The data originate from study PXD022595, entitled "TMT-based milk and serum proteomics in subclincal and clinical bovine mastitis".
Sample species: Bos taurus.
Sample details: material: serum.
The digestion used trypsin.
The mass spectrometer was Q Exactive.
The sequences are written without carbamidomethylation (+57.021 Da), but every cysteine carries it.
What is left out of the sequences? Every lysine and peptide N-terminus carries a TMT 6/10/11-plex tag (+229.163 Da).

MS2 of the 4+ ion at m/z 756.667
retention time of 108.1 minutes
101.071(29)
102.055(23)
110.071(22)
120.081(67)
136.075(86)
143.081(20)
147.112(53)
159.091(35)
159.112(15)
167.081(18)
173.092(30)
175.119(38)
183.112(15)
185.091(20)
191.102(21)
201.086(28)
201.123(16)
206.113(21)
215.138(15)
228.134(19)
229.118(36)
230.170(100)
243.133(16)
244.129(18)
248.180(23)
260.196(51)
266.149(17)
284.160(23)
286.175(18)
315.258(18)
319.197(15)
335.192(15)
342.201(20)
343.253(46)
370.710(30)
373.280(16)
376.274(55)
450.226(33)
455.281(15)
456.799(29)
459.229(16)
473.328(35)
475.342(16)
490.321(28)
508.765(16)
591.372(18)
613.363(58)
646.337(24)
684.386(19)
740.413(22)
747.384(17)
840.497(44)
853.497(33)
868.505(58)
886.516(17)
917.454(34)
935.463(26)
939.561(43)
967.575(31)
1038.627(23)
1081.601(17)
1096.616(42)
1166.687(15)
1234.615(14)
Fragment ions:
- y1 +R, 175.119
- y5, 613.363
- y7 +NL, 840.497
- y8 +V, 939.561
- y9 +V, 1038.627
- y10 +Q, 1166.687
- b3 +ETW, 646.337
- b4 +T, 747.384
- b6 +TS, 935.463
- b9 +VAE, 1234.615
- y16-H2O(2+), 886.516
- b6-H2O, 917.454
- int. PSV-H2O, 266.149
- int. PSV, 284.160
- int. LVE, 342.201
- Q immonium, 101.071
- E immonium, 102.055
- W immonium, 159.091
- cleaved tag, 230.170
Best hit: ETWTTSVAEVQPSVLQVVNLPLVER
Posterior probability: 0.90
Chemical formula: C133[13C]4H224N33[15N]O42 | Monoisotopic mass: 3022.6542 Da | Source protein: Prothrombin (F2, P00735) | Residues: 512-536 | Organism: Bos taurus | Observed mass: 3022.639 Da